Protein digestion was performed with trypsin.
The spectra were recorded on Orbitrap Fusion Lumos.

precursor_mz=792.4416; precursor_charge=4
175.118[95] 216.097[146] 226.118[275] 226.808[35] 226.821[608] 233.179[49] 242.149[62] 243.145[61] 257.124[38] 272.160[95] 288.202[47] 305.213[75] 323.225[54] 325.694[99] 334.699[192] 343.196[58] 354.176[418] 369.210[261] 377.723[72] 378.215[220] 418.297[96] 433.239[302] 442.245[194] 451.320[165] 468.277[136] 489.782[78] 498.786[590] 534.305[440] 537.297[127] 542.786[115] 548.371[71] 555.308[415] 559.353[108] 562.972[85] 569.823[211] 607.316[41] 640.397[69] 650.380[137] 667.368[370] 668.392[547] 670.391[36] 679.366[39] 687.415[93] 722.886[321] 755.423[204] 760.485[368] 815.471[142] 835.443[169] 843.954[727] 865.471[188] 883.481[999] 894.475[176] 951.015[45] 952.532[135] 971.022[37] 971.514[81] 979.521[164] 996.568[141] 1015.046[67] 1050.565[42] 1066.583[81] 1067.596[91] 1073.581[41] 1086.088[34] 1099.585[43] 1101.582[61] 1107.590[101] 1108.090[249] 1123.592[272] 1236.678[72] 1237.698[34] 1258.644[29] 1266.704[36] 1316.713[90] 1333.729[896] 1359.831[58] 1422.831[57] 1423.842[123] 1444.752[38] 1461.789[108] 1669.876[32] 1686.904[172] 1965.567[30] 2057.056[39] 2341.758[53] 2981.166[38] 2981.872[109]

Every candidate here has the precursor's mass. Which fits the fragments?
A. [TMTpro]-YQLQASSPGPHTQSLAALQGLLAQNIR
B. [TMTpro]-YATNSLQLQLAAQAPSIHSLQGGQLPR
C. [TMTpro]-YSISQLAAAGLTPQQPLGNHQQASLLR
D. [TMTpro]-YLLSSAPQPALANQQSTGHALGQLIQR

Result: C, [TMTpro]-YSISQLAAAGLTPQQPLGNHQQASLLR.

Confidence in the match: 90%
Annotated peaks:
ion	m/z
y1	175.118
SQ internal	216.097
PQ internal	226.118
QL internal	242.149
QQ internal	257.124
GLT internal	272.160
y2	288.202
tag ion	305.213
AGLT internal	343.196
PQQ internal	354.176
GLTP internal	369.210
b1	468.277
b2-18	537.297
b2	555.308
y5	559.353
y15(3+)	562.972
a3	640.397
b3-18	650.380
y12(2+)	667.368
b3	668.392
y6-17	670.391
y6	687.415
y13-17(2+)	722.886
b4	755.423
y7	815.471
y15-17(2+)	835.443
y15(2+)	843.954
b5-18	865.471
b5	883.481
y16(2+)	894.475
y17(2+)	951.015
y8	952.532
y18-17(2+)	971.022
y18(2+)	979.521
b6	996.568
y19(2+)	1015.046
y20(2+)	1050.565
b7	1067.596
y21(2+)	1086.088
y10	1123.592
y11	1236.678
b10	1266.704
y12-17	1316.713
y12	1333.729
y13-17	1444.752
y13	1461.789
y15-17	1669.876
y15	1686.904